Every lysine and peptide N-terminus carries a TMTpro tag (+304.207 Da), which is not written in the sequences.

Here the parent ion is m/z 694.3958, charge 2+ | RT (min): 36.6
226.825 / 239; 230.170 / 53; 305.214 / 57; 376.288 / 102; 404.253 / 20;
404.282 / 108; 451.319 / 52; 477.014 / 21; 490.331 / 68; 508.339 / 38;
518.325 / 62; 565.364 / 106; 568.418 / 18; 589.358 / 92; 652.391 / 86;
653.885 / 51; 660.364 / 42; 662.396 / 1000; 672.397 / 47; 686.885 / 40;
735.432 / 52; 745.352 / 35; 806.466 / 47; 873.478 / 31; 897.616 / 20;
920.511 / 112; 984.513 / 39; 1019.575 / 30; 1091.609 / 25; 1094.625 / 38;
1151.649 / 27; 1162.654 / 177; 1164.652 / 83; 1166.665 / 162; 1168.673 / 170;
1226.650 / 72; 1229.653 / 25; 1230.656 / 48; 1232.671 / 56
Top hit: VNAM[Oxidation]SGGK
P(correct): 99%
Calculated mass: 1386.7786 Da; Precursor mass error: -1.1 ppm; Bonds covered: 7 of 7; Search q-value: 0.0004; Source protein: ATP-dependent Clp protease ATP-binding subunit ClpX (clpX, Q6MH12); Protein positions: 96-103; Taxon: Bdellovibrio bacteriovorus; Order not fixed by the main ion series: none
Peak annotations: {"intact tag": 305.214, "a1": 376.288, "b1": 404.282, "y1": 451.319, "a2": 490.331, "y2": 508.339, "b2": 518.325, "y3": 565.364, "b3": 589.358, "y4": 652.391, "prec-CH4SO^2": 662.396, "b4-CH4SO": 672.397, "y5-CH4SO": 735.432, "y6-CH4SO": 806.466, "b7-CH4SO": 873.478, "y7-CH4SO": 920.511, "y7": 984.513}

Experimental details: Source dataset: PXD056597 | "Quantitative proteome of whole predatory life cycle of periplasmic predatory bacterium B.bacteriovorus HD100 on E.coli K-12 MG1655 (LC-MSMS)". Origin (species): Bdellovibrio bacteriovorus HD100. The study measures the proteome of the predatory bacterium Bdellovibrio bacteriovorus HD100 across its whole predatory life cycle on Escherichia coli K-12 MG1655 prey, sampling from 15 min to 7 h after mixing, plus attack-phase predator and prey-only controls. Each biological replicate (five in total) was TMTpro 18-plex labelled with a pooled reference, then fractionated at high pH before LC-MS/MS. Experimental condition: strain: HD100 and K-12 MG1655; material: cell pellet; genotype: wild type; medium: Ca/HEPES buffer. Cleaved with trypsin. Acquired on Orbitrap Fusion Lumos.